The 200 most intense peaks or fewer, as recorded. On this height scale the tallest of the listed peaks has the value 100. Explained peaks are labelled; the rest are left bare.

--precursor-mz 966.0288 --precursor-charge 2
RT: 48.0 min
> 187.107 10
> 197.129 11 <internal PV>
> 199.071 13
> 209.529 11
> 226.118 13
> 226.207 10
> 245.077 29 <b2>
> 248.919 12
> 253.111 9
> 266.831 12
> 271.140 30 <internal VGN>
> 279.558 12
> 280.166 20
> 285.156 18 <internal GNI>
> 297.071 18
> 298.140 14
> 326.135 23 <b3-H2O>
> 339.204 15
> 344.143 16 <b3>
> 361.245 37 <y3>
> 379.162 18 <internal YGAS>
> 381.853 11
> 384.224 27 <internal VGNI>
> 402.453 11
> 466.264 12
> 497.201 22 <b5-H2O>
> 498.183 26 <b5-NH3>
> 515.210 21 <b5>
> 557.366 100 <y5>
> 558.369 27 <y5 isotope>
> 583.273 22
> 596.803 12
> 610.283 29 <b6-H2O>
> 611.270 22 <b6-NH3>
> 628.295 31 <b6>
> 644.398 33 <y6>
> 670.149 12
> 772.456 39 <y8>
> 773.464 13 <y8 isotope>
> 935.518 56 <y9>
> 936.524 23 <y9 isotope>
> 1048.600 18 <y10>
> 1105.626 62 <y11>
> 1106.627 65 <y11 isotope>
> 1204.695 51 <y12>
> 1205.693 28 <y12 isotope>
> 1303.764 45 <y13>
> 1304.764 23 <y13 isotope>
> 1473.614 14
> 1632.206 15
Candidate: EDVGNIVVGIYGASPVTLK, probability 99%
Elemental formula: C87H143N21O28; Theoretical neutral mass: 1930.0411 Da; Error: +1.0 ppm; Bonds covered: 12 of 18; Protein match: AcrB/AcrD/AcrF family protein (CT2047, Q8KAV4); Position in protein: 242-260; Measured neutral mass: 1930.043 Da; Order taken from the database: E1-D2, G4-N5, G12-A13, P15-V16, T17-K19

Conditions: This one is from Chlorobaculum tepidum TLS. Conditions of this sample: material: extracellular sulfur globules; time: 20 hours post incubation. Digestion: trypsin. Peptide fragmentation: HCD.